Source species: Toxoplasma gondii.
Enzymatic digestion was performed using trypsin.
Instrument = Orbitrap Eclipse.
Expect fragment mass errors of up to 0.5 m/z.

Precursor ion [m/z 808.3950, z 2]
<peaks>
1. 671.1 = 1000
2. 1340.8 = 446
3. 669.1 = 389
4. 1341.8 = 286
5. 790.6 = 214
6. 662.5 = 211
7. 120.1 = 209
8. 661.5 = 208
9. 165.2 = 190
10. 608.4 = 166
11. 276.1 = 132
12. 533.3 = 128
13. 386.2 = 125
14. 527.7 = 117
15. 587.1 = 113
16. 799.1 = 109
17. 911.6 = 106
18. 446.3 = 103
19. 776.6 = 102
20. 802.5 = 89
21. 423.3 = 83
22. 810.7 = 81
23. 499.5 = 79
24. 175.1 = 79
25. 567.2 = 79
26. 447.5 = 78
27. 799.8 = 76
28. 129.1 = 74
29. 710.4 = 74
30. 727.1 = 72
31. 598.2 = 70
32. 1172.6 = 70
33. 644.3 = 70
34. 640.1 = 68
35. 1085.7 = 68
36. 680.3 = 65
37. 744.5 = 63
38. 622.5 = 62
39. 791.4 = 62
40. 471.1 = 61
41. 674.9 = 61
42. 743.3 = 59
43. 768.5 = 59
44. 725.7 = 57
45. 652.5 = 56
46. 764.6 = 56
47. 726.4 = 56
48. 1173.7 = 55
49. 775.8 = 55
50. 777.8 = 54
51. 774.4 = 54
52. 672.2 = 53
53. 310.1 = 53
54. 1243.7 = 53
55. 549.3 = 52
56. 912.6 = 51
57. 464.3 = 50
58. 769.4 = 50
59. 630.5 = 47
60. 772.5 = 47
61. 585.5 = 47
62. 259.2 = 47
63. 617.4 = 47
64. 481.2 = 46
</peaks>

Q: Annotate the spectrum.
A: [(175.1, "y1 +R"), (446.3, "y4 +PSS"), (533.3, "y5 +S"), (661.5, "y6 +Q"), (774.4, "y7 +I"), (911.6, "y8 +H"), (1085.7, "y10 +SS"), (1172.6, "y11 +S"), (587.1, "y11++"), (1243.7, "y12 +A"), (622.5, "y12++"), (1340.8, "y13 +P"), (671.1, "y13++"), (276.1, "b2 +FQ"), (644.3, "y6-NH3"), (259.2, "b2-NH3"), (669.1, "b13-H2O++"), (912.6, "y8 iso1"), (1173.7, "y11 iso1"), (1341.8, "y13 iso1")]

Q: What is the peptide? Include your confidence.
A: FQPASSSHIQSPSSR
Confidence in the match: 0.99

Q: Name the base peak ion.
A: Ion y13++ is the peak at m/z 671.1: the last 13 residues (PASSSHIQSPSSR), charge 2+.